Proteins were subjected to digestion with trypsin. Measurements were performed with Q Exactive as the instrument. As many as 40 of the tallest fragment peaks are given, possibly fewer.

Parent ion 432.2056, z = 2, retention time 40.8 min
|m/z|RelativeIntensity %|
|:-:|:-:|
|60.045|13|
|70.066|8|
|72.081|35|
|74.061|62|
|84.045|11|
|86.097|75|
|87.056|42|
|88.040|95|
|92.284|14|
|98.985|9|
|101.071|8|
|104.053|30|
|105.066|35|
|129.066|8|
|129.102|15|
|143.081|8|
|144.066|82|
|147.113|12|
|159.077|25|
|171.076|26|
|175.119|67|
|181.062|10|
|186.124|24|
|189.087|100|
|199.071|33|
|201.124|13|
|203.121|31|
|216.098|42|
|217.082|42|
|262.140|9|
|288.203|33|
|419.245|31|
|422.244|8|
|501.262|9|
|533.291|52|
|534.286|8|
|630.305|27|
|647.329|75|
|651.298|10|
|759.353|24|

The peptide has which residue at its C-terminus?
Arginine, R.

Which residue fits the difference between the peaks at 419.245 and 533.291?
The step is 114.046; asparagine (N) has residue mass 114.043 and matches it.

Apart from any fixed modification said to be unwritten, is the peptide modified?
No modification to report.

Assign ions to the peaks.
{"imm(T)": 74.061, "imm(L/I)": 86.097, "imm(N)": 87.056, "a(1)": 88.040, "imm(M)": 104.053, "y(1)": 175.119, "a(2)": 189.087, "b(2)-H2O": 199.071, "int(TN)": 216.098, "b(2)": 217.082, "y(2)": 288.203, "y(3)": 419.245, "y(4)": 533.291, "y(5)-NH3": 630.305, "y(5)": 647.329}

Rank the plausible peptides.
#1 DTNNMLR	probable, 95%

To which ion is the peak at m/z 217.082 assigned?
m/z 217.082 represents b(2), namely the first 2 residues (DT), charge 1+.

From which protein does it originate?
ADP/ATP translocase (ANT1, B8BR30, Thalassiosira pseudonana), residues 202 to 208.